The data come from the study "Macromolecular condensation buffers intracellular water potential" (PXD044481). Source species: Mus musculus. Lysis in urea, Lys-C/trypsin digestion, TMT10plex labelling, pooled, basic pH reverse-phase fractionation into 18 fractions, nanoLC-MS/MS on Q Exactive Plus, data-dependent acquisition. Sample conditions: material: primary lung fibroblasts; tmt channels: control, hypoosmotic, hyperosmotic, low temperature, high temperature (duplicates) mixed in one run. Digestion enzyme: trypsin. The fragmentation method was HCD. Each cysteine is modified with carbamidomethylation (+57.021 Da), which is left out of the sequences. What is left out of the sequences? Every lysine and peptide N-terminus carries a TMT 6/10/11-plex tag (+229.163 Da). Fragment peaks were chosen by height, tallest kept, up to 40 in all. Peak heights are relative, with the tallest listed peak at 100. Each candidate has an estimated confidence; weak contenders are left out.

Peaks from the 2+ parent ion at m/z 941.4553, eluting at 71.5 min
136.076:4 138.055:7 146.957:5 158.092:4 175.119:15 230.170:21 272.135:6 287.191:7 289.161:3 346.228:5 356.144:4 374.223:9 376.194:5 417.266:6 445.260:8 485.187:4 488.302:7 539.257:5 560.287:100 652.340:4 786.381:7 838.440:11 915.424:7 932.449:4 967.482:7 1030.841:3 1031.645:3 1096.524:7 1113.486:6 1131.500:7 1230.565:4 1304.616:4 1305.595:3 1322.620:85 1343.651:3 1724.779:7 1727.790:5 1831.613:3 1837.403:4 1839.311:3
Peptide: GSADPEEESVLYSNR - confident
Modifications: only the fixed ones | Calculated monoisotopic mass: 1880.8955 Da | Precursor mass error: +0.3 ppm | Intensity explained: 89% | Protein match: Mitochondrial import receptor subunit TOM34 (Tomm34, Q9CYG7) | Residues: 43-57 | Neutral mass: 1880.896 Da
Peak labels:
136.076 4 imm(Y)
138.055 7 ?
146.957 5 ?
158.092 4 y1-NH3
175.119 15 y1
230.170 21 cleaved tag
272.135 6 y2-NH3
287.191 7 b1
289.161 3 y2
346.228 5 a2
356.144 4 internal PEE
374.223 9 b2
376.194 5 y3
417.266 6 a3
445.260 8 b3
485.187 4 internal PEEE
488.302 7 ?
539.257 5 y4
560.287 100 b4
652.340 4 y5
786.381 7 b6
838.440 11 y7
915.424 7 b7
932.449 4 precursor-H2O++
967.482 7 y8
1030.841 3 ?
1031.645 3 ?
1096.524 7 y9
1113.486 6 b9-H2O
1131.500 7 b9
1230.565 4 b10
1304.616 4 y11-H2O
1305.595 3 y11-NH3
1322.620 85 y11
1343.651 3 b11
1724.779 7 ?
1727.790 5 ?
1831.613 3 ?
1837.403 4 ?
1839.311 3 ?